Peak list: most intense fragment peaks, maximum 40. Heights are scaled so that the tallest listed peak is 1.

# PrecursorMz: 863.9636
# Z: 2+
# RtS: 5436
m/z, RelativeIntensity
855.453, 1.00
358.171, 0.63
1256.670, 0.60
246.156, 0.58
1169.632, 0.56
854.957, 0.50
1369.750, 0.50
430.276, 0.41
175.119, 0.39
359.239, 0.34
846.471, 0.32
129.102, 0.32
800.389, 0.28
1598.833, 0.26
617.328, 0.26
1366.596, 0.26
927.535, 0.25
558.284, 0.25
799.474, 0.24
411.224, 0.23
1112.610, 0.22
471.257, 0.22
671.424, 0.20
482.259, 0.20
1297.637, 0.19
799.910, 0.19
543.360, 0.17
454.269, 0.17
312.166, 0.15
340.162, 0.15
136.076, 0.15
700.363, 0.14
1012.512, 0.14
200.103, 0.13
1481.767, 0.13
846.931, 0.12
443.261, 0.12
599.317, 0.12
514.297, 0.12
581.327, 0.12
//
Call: KGGDLSGGQQQQLAIAR
Est. probability: 99%
Molecular formula: C71H123N25O25
Calculated monoisotopic mass: 1725.9122 Da
Matched intensity: 74%
Backbone bonds with an ion: 13 of 16
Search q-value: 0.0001
Order not fixed by the main ion series: G2-D4, G8-Q9
Assignments:
m/z 175.119: y1
m/z 246.156: y2
m/z 359.239: y3
m/z 430.276: y4
m/z 543.360: y5
m/z 671.424: y6
m/z 799.474: y7
m/z 927.535: y8
m/z 1112.610: y10
m/z 1169.632: y11
m/z 1256.670: y12
m/z 1369.750: y13
m/z 1598.833: y16
m/z 799.910: y16(2+)
m/z 358.171: b4
m/z 471.257: b5
m/z 558.284: b6
m/z 800.389: b9
m/z 1297.637: b13
m/z 1481.767: b15
m/z 340.162: b4-18
m/z 443.261: a5
m/z 854.957: p-18(2+)
m/z 855.453: p-17(2+)

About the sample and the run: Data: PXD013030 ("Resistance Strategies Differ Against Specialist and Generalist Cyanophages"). Conditions of this sample: organism: Synechococcus; treatment: cyanophage infection. Proteolysis was carried out with trypsin. Recorded with HCD fragmentation (instrument: Q Exactive).